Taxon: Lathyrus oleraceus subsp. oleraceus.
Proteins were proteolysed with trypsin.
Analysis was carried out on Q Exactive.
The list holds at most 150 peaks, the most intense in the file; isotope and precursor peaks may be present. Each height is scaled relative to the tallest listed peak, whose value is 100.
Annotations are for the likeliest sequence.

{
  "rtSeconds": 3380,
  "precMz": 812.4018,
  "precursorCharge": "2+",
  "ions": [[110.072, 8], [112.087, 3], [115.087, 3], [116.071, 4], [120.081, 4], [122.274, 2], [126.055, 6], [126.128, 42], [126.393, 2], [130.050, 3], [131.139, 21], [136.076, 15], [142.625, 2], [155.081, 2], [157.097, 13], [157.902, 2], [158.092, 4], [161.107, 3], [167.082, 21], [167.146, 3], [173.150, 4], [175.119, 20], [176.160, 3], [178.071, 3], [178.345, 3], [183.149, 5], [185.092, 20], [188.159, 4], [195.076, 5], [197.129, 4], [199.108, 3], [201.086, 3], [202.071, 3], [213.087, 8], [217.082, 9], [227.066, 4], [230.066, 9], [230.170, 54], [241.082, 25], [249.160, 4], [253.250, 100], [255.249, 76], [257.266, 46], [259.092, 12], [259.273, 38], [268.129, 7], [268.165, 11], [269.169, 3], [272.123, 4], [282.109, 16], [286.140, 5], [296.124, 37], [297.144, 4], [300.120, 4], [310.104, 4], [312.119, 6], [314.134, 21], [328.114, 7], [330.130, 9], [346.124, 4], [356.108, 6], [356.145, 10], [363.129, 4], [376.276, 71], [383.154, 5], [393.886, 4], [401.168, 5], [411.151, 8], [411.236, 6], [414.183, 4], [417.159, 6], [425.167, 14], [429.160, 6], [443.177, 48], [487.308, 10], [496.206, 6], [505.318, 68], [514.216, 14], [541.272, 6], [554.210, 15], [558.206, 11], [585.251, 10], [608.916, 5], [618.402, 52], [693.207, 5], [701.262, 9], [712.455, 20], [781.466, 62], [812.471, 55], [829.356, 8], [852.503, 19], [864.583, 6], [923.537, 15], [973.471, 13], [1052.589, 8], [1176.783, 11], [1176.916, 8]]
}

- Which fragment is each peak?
  - 376.276: y1
- 505.318: y2
- 618.402: y3
- 781.466: y4
- 852.503: y5
- 923.537: y6
- 1052.589: y7
- 259.092: b2
- 356.145: b3
- 443.177: b4
- 701.262: b6
- 487.308: y2-H2O
- 241.082: b2-H2O
- 425.167: b4-H2O
- 554.210: b5-H2O
- 116.071: a1
- 272.123: EAA internal
- 282.109: DPS-H2O internal
- 296.124: PSE-H2O internal
- 300.120: DPS internal
- 312.119: EEA-H2O internal
- 314.134: PSE internal
- 328.114: SEE-H2O internal
- 330.130: EEA internal
- 346.124: SEE internal
- 401.168: EEAA internal
- 417.159: SEEA internal
- 429.160: DPSE internal
- 514.216: PSEEA internal
- 585.251: PSEEAA internal
- 136.076: Imm-Y
- 230.170: intact tag
- 126.128: reporter
- 131.139: reporter

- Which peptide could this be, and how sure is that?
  {"[+42.0106]-TDPSEEAAYIEK[+229.1629]": "99%"}

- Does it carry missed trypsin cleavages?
  No missed cleavages.

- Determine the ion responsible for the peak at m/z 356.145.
  At m/z 356.145 the ion is b3, which denotes the first 3 residues (TDP), charge 1+.